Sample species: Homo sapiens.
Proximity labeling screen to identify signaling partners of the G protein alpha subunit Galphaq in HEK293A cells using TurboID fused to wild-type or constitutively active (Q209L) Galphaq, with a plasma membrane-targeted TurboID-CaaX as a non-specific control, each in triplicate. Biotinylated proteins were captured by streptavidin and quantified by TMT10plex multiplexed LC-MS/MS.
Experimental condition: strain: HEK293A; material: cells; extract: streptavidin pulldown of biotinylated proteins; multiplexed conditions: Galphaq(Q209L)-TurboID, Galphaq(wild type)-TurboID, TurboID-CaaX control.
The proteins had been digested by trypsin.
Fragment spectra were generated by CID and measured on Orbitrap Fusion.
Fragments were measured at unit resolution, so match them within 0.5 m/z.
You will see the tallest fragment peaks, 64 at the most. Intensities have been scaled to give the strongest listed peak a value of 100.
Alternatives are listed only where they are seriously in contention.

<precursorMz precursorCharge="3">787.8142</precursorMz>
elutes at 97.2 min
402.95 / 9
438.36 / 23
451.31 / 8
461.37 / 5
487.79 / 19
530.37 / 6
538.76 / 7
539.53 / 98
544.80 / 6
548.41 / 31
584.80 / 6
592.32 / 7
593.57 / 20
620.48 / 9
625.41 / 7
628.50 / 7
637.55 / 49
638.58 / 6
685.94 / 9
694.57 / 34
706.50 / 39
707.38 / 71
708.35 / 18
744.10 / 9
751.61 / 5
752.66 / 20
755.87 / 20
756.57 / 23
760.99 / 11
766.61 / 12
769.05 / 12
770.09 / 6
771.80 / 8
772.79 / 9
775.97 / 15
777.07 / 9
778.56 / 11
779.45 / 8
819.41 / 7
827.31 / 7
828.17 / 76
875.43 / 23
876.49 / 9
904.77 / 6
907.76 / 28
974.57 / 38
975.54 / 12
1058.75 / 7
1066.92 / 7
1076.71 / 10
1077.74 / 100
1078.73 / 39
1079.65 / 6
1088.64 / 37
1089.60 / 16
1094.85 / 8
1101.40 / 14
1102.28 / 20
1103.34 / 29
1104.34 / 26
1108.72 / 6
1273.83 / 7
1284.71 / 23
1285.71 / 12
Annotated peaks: 548.41 [y2], 1077.74 [y4], 539.53 [y4^2], 1273.83 [y6], 637.55 [y6^2], 694.57 [y7^2], 744.10 [y8^2], 828.17 [y10^2], 592.32 [b3], 707.38 [b4], 875.43 [b6], 438.36 [b6^2], 974.57 [b7], 487.79 [b7^2], 1088.64 [b8], 544.80 [b8^2], 593.57 [b9^2], 1284.71 [b10], 907.76 [b12^2], 530.37 [y2-H2O], 461.37 [b2-H2O], 708.35 [b4 isotope], 876.49 [b6 isotope], 975.54 [b7 isotope], 1078.73 [y4 isotope], 1089.60 [b8 isotope], 1285.71 [b10 isotope]
Possible identities:
* (tmtpro)-SSLDPAVNPVPK(tmtpro)PK(tmtpro) (very strong)
Elemental formula: C89[13C]21H184N20[15N]6O29
Theoretical neutral mass: 2360.4249 Da
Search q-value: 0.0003
Source protein: DENN domain-containing protein 2B (DENND2B, P78524)
Neutral mass: 2360.421 Da